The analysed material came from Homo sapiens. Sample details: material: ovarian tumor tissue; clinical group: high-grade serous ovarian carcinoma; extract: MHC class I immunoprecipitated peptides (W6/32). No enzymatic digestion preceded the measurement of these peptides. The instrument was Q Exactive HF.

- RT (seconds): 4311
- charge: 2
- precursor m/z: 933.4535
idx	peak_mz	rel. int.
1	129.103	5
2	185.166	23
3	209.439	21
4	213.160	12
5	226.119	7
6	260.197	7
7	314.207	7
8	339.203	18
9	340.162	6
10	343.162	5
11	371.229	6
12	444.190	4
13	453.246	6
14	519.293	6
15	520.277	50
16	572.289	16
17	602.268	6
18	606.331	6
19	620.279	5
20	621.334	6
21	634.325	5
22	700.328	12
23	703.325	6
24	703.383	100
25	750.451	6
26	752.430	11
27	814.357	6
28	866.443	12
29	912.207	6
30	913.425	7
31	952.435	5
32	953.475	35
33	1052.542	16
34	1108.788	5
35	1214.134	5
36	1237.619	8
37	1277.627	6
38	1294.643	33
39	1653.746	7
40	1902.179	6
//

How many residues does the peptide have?
Number of residues: 17.

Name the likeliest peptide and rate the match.
VLDDEGGQVSYPSMQKI
Certainty: 99%

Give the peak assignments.
185.166 = a2 | 213.160 = b2 | 260.197 = y2 | 371.229 = y3-17 | 444.190 = PSMQ internal | 519.293 = y4 | 572.289 = PSMQK internal | 606.331 = y5 | 703.383 = y6 | 814.357 = b8 | 866.443 = y7 | 913.425 = b9 | 953.475 = y8 | 1052.542 = y9 | 1237.619 = y11 | 1277.627 = y12-17 | 1294.643 = y12 | 1653.746 = y15